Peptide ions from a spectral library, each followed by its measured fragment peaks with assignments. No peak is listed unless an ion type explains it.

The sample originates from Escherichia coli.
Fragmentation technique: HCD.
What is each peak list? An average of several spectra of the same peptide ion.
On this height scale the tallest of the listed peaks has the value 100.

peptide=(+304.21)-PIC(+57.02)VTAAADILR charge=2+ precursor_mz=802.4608
1. 133.044 (23) [Imm-C(cam)]
2. 158.093 (15) [y1-NH3]
3. 175.121 (100) [y1]
4. 271.179 (12) [y2-NH3]
5. 288.206 (21) [y2]
6. 305.212 (43) [tag ion]
7. 401.291 (85) [y3]
8. 515.351 (12) [b2]
9. 516.318 (11) [y4]
10. 587.357 (18) [y5]
11. 658.396 (37) [y6]
12. 675.388 (11) [b3]
13. 729.434 (44) [y7]
14. 830.482 (32) [y8]
15. 929.549 (20) [y9]
16. 1089.584 (56) [y10]
17. 1202.660 (13) [y11]
18. 1203.653 (15) [b9]
Probability: 0.99